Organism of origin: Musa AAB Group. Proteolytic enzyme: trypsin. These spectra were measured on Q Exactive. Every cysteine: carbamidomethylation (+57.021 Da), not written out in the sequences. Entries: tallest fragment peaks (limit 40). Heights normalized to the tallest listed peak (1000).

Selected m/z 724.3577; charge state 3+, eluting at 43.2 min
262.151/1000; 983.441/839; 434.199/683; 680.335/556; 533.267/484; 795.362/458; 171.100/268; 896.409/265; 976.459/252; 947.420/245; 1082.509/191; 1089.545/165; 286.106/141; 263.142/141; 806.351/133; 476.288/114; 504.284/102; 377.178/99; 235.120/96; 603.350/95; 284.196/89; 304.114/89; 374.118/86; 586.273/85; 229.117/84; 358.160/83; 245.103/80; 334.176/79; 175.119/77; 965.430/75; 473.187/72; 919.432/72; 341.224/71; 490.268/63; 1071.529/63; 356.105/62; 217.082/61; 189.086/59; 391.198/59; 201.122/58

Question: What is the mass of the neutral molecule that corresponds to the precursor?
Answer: The m/z less the proton mass (1.00728), all multiplied by 3, is 2170.051 Da.

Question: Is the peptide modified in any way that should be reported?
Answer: No, there is none to report.

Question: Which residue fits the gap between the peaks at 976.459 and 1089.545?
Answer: The peaks are 113.086 apart, matching leucine or isoleucine (L/I) with residue mass 113.084.

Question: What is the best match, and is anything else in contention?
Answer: GILGYVEEDLVSTDFVGDSR (0.99)

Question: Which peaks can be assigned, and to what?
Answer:
175.119,y1
189.086,int. ST
201.122,int. VE-CO
217.082,int. TD
229.117,int. VE
262.151,y2
284.196,b3
304.114,int. STD
334.176,int. LGY
358.160,int. VEE
374.118,int. EED
377.178,y3
434.199,y4
473.187,int. VEED
476.288,a5
504.284,b5
533.267,y5
603.350,b6
680.335,y6
795.362,y7
896.409,y8
965.430,y9-H2O
976.459,b9
983.441,y9
1071.529,b10-H2O
1082.509,y10
1089.545,b10

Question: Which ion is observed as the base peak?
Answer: The annotation at m/z 262.151 is y2, which stands for the last 2 residues (SR), charge 1+.

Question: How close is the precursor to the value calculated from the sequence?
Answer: The calculated m/z equals 724.3549; accordingly, the error equals +3.8 ppm.

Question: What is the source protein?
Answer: Glyceraldehyde-3-phosphate dehydrogenase (GSMUA_07530.1, A0A804L8X5, Musa acuminata), residues 275 to 294 (shared; other genes: 2).

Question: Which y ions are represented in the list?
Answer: y1, y2, y3, y4, y5, y6, y7, y8, y9 and y10.